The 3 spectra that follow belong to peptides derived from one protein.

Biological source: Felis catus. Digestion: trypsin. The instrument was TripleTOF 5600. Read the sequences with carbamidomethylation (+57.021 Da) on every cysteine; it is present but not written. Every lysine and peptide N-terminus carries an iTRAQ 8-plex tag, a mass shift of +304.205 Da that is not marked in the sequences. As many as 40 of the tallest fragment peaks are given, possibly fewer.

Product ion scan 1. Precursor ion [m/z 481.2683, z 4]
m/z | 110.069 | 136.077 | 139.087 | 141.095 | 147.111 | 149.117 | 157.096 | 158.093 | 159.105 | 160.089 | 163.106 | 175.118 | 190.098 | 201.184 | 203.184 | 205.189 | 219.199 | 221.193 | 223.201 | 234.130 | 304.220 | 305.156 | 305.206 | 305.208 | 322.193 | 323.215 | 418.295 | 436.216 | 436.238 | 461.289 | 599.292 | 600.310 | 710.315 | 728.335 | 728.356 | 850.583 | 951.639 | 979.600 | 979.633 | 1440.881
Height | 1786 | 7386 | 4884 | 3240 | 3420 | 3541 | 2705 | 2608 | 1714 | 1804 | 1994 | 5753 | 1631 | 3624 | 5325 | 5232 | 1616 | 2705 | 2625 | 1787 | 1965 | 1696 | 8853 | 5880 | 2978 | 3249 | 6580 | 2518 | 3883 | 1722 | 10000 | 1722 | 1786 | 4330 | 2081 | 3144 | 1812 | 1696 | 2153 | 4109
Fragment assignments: 175.118 [y1]; 322.193 [y2]; 599.292 [y4]; 728.335 [y5]; 418.295 [b1]; 850.583 [b2]; 979.633 [b3]; 158.093 [y1-NH3]; 305.156 [y2-NH3]; 710.315 [y5-H2O]; 951.639 [a3]; 136.077 [imm Y]
Suggested sequence: LKENTEYNFR, 99%

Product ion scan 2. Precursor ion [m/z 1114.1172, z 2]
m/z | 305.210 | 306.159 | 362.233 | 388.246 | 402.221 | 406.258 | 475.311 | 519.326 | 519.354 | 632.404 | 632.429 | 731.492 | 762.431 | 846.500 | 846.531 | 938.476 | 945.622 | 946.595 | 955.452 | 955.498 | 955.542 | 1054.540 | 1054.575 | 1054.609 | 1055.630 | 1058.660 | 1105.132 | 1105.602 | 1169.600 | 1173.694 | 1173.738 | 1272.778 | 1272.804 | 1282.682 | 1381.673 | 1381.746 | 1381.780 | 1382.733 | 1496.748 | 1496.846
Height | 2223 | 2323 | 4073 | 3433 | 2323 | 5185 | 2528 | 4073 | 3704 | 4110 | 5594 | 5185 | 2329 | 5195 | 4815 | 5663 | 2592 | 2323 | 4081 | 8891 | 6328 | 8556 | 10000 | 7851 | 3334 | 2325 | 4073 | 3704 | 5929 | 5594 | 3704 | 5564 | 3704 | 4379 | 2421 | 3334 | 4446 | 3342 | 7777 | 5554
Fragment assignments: 955.498 [y9]; 1054.575 [y10]; 1169.600 [y11]; 1282.682 [y12]; 1381.746 [y13]; 1496.748 [y14]; 406.258 [b1]; 519.354 [b2]; 632.429 [b3]; 731.492 [b4]; 846.531 [b5]; 1058.660 [b7]; 1173.694 [b8]; 1272.778 [b9]; 402.221 [y3-NH3]; 938.476 [y9-NH3]; 1105.132 [precursor-H2O++]; 1105.602 [precursor-NH3++]; 305.210 [cleaved tag]
Suggested sequence: TIIVDVLDVPGPVGEPFR, 99%

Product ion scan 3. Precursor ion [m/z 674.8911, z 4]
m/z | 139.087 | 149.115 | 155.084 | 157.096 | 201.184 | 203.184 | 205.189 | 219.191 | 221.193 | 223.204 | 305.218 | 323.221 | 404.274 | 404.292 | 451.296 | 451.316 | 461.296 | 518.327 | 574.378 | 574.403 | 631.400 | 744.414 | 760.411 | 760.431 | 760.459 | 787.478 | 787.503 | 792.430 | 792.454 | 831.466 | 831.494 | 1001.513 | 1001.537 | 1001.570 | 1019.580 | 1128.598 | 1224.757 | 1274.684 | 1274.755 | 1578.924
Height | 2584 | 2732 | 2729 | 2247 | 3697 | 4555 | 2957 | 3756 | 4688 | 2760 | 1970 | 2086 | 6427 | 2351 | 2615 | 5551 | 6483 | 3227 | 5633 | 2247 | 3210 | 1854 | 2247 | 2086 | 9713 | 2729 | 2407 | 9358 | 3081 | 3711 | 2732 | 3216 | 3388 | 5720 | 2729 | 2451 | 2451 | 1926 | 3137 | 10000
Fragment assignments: 451.316 [y1]; 792.430 [y4]; 1224.757 [y5]; 1578.924 [y9]; 404.274 [b1]; 461.296 [b2]; 574.378 [b3]; 631.400 [b4]; 760.459 [b5]; 831.494 [b6]; 1019.580 [b8]; 1001.570 [b8-H2O]
Suggested sequence: VGLGEATSVPGTVKPEDK, 99%

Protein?
Titin (TTN, A0ABI8A553).